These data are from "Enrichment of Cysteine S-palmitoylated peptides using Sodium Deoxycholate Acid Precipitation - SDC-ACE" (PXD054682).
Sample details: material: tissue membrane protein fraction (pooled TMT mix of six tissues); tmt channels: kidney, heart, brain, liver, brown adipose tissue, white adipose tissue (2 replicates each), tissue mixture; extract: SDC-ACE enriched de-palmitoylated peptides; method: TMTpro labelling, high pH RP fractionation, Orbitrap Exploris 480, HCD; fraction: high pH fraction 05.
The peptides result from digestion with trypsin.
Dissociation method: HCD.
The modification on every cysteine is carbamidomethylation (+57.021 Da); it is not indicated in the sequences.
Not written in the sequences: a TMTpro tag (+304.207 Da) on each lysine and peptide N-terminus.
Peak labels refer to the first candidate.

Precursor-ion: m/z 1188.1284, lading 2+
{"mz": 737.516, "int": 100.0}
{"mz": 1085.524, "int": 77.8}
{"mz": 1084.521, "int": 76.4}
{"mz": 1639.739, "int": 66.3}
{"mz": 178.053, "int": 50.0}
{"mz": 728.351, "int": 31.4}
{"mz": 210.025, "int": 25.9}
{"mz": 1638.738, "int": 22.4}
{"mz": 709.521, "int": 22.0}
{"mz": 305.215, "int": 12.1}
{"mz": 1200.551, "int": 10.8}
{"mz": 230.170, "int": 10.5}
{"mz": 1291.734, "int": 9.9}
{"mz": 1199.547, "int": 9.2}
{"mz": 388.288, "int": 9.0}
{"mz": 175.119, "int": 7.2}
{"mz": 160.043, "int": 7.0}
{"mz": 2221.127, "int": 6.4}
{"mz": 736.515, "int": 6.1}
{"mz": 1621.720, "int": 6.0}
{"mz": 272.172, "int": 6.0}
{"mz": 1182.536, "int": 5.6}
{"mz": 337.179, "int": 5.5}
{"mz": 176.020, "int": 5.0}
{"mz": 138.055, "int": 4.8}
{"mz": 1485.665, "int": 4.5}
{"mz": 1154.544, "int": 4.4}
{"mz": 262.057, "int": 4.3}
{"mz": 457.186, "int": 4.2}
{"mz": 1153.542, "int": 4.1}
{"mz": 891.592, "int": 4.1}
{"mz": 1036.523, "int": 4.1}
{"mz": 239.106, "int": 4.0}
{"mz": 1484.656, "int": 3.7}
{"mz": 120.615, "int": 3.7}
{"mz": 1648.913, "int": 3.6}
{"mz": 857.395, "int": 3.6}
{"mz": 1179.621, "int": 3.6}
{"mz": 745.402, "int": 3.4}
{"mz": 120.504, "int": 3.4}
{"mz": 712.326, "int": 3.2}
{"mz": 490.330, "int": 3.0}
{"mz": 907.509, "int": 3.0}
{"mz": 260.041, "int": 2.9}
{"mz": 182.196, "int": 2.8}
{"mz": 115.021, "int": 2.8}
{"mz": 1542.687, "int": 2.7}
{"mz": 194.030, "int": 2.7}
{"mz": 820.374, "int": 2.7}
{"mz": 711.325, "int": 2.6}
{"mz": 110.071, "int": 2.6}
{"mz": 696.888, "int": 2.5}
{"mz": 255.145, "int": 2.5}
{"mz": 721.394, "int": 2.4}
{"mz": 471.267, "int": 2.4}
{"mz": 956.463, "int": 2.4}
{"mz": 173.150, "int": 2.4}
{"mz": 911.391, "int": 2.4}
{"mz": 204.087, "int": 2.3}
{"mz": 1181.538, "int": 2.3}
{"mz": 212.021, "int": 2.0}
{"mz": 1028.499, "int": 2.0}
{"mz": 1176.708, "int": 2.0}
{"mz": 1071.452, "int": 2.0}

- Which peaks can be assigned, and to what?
  * 175.119 = y1 +R
* 272.172 = y2 +P
* 471.267 = y4 +AQ
* 728.351 = y6 +PC
* 857.395 = y7 +E
* 956.463 = y8 +V
* 1084.521 = y10 +GA
* 1199.547 = y11 +N(deam)
* 1484.656 = y14 +PGM
* 1638.738 = y16 +PG
* 737.516 = b1 +K
* 891.592 = b3 +PG
* 1176.708 = b6 +PGM
* 1291.734 = b7 +N(deam)
* 255.145 = y2-NH3
* 711.325 = y6-NH3
* 1181.538 = y11-H2O
* 1621.720 = y16-NH3
* 709.521 = a1
* 1179.621 = parent-NH3 2+
* 457.186 = PCAQ internal
* 305.215 = whole tag
* 1085.524 = y10 M+1
* 1200.551 = y11 M+1
* 1485.665 = y14 M+1

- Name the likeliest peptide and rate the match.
  KPGPGMN(deam)GAVEPCAQPR (confidence 99%)

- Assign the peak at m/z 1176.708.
  For m/z 1176.708, the assignment is b6: the first 6 residues (KPGPGM), charge 1+.

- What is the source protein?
  Na(+)/H(+) exchange regulatory cofactor NHE-RF3 (Pdzk1, Q9JIL4, Mus musculus), residues 118 to 134.

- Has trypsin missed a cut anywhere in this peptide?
  It has none.

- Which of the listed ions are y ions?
  y1, y2, y4, y6, y7, y8, y10, y11, y14 and y16.